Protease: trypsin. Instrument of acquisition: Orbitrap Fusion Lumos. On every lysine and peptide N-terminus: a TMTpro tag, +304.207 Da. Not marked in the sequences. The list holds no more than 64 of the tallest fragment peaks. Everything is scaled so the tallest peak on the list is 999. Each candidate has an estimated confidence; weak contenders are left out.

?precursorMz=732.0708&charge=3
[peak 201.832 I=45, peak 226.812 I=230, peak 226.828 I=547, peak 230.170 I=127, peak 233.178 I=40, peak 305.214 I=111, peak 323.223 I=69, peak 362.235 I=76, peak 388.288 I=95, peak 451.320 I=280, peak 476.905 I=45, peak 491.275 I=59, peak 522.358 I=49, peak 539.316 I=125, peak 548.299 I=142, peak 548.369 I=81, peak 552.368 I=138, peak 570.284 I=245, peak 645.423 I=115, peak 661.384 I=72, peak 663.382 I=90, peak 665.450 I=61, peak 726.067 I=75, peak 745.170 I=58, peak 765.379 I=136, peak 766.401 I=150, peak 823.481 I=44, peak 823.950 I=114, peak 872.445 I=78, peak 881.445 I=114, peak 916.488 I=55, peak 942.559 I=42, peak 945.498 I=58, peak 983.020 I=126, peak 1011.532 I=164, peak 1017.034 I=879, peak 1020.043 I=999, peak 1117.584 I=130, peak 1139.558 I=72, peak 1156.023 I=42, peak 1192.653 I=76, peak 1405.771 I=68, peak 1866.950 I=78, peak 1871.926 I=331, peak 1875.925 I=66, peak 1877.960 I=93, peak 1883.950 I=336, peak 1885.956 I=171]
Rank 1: GGELGANVDIYNLTK and a sodium ion in place of a proton (+21.982 Da), position not fixed by the fragments
Confidence in the match: probable
Protein's organism: Bdellovibrio bacteriovorus
Interpreted peaks:
* 451.320 = y1
* 552.368 = y2
* 665.450 = y3
* 942.559 = y5
* 1192.653 = y7
* 1405.771 = y9
* 823.950 = y12++
* 362.235 = b1
* 548.299 = b3
* 661.384 = b4
* 1139.558 = b9
* 726.067 = prec-H2O+++
* 305.214 = whole tag